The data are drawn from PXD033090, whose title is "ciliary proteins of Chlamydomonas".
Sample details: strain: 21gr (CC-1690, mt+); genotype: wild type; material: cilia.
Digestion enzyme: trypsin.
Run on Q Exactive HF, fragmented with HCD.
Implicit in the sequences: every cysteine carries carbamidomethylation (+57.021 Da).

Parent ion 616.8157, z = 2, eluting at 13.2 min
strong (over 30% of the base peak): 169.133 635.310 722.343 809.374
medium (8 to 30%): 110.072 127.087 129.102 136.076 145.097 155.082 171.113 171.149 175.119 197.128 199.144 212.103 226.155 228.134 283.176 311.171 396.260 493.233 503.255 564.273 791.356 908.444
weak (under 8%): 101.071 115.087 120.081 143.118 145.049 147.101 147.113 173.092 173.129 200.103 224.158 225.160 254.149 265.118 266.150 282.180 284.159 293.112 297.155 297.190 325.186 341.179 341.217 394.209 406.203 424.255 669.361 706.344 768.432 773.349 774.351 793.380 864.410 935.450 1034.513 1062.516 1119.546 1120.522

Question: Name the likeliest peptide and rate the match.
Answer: LGGPVSSAASSSGR (prob. 99%)

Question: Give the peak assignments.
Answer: 809.374 (y9); 722.343 (y8); 169.133 (PV-CO internal); 635.310 (y7); 155.082 (GP internal); 564.273 (y6); 212.103 (GGP internal); 493.233 (y5); 175.119 (y1); 908.444 (y10); 396.260 (a5); 197.128 (PV internal); 311.171 (GGPV internal); 127.087 (GP-CO internal); 791.356 (y9-H2O); 171.113 (b2); 503.255 (y11++); 228.134 (b3); 1119.546 (y13); 254.149 (GPV internal); 406.203 (y4); 284.159 (PVS internal); 669.361 (b8); 1062.516 (y12); 143.118 (a2); 266.150 (PVS-H2O internal); 297.190 (a4); 341.179 (GPVS internal); 424.255 (b5); 325.186 (b4)

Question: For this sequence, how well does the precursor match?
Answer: The error is +0.9 ppm relative to the theoretical m/z of 616.8151.

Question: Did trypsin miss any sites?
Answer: No, none.